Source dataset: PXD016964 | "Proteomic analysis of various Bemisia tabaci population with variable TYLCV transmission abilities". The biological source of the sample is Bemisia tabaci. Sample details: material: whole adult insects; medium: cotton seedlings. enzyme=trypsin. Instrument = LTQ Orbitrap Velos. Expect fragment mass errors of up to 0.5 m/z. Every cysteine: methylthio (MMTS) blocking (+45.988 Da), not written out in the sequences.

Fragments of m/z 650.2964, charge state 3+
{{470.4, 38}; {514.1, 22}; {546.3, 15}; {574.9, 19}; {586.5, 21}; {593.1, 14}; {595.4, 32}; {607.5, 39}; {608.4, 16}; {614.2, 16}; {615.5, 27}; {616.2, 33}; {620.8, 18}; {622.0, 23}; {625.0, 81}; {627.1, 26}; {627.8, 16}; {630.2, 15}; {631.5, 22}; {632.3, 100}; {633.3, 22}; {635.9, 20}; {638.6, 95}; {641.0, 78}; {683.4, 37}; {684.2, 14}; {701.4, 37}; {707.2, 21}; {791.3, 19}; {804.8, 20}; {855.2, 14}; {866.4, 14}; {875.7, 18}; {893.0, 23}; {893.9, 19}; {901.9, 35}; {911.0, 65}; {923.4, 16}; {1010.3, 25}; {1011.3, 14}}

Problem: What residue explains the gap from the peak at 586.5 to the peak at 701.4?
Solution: The gap equals 114.9 and corresponds to aspartate (D), which has a residue mass of 115.0.

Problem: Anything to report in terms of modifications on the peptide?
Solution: Nope.

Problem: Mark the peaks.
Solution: y_6 707.2, y_8 923.4, y_9 1010.3, y_11²⁺ 625.0, y_15²⁺ 875.7, y_16²⁺ 911.0, b_5 586.5, b_6 701.4, b_8²⁺ 470.4, b_9²⁺ 514.1, b_11²⁺ 622.0, b_16²⁺ 901.9, b_6-H2O 683.4, b_16-H2O²⁺ 893.0, y_9 isotope 1011.3

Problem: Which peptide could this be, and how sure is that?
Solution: KAEEKDTHSTDTENSEK 0.99

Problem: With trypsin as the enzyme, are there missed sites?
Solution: 2, on the C-terminal side of K1 and K5.

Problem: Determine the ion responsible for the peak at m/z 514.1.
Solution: That's b_9²⁺ at m/z 514.1, in other words the first 9 residues (KAEEKDTHS), charge 2+.

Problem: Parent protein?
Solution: THUMP domain-containing protein (BEMITA_LOCUS1505, A0A9P0EWD1), residues 254 to 270.